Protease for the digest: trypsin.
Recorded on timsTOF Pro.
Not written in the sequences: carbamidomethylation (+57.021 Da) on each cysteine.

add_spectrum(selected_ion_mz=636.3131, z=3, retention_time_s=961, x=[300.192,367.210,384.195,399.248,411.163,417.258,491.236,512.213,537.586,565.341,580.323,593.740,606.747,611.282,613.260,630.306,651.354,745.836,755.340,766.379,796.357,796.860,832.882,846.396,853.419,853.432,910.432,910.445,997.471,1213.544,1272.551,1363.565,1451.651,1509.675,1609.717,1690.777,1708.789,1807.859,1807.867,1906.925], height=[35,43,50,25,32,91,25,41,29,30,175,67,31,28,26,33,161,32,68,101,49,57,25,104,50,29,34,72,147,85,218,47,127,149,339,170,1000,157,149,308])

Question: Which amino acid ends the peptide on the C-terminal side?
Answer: The residue is lysine (K).

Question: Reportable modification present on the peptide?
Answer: No, there is none to report.

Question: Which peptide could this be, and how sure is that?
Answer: VVVTGHTDTSGSDAYNRK 0.99

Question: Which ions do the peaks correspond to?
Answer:
ion	m/z
y16	1708.789
y15	1609.717
precursor	1906.925
y4	580.323
y16-H2O	1690.777
y5	651.354
y17	1807.859
y9	997.471
y13	1451.651
y16-NH3^2	846.396
y6	766.379
y3	417.258
y11	1213.544
b9	910.445
y15-NH3^2	796.860
y7	853.419
y15-H2O^2	796.357
int(VVT)	300.192
y8	910.432
precursor-H2O^3	630.306
int(GHTD)	411.163
b15^2	745.836
y3-H2O	399.248